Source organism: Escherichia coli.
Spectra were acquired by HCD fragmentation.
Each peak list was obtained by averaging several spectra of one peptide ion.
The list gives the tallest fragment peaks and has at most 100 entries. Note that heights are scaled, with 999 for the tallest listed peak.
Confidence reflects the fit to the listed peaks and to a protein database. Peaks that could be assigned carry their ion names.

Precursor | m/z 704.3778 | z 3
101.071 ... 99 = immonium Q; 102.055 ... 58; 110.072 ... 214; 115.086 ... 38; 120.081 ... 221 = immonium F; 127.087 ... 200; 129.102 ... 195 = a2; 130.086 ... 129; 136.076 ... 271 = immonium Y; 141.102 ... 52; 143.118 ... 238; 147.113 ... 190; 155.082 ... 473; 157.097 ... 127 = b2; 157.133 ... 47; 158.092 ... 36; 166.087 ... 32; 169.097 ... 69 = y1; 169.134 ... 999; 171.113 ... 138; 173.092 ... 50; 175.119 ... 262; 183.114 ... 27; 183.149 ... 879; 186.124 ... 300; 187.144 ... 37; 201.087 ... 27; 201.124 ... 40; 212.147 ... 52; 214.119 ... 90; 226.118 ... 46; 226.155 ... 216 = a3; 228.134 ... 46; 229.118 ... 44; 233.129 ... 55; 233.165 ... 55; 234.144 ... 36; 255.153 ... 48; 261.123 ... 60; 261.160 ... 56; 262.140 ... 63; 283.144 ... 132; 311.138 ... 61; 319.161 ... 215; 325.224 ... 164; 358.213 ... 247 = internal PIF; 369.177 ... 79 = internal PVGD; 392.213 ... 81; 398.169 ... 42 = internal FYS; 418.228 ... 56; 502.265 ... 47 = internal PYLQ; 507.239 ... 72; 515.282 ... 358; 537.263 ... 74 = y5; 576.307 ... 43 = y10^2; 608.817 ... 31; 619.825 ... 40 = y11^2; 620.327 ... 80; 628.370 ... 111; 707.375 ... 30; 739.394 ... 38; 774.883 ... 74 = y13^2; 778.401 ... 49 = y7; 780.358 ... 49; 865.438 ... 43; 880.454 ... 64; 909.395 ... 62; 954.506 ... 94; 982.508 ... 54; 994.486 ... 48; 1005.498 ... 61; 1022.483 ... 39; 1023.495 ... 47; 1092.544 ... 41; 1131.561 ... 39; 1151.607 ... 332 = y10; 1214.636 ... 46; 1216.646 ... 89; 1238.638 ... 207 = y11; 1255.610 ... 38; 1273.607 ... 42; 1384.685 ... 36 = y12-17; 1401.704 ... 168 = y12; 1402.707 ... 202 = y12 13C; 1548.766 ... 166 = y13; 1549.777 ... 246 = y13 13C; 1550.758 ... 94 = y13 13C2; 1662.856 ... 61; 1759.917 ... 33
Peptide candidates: {"VGPVPIFYSPYLQLPVGDK, carrying a sodium ion in place of a proton (+21.982 Da) at an undetermined site": "highly likely"}
Source protein: LPS-assembly protein LptD (lptD, P31554)